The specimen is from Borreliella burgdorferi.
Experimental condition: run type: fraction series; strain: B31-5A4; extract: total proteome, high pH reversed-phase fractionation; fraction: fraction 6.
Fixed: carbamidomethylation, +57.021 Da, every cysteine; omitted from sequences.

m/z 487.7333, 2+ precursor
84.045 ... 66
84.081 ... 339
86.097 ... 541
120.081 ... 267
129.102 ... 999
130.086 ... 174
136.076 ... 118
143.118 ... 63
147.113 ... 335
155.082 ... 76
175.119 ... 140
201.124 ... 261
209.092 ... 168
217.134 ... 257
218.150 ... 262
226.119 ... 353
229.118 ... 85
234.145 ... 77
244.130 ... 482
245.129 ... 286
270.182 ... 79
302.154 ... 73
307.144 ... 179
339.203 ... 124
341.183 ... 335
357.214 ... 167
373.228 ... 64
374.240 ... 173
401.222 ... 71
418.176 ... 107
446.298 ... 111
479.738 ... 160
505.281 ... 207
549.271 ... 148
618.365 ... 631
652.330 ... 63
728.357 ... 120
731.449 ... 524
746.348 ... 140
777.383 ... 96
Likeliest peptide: KN[Deamidated]IY[Phospho]DLK
Match confidence: high
Mods: deamidation on N2 and phosphorylation on Y4 | Calculated mass: 973.4522 Da | Error: -0.1 ppm | Share of listed intensity explained: 41% | Neutral mass: 973.452 Da | Residues whose order the peaks leave open: K1-N2, Y4-L6
Assigned peaks: 129.102 is y(1)-H2O | 86.097 is imm. L/I | 244.130 is b(2) | 226.119 is b(2)-H2O | 84.081 is imm. K-NH3 | 147.113 is y(1) | 130.086 is y(1)-NH3 | 357.214 is b(3) | 339.203 is b(3)-H2O | 136.076 is imm. Y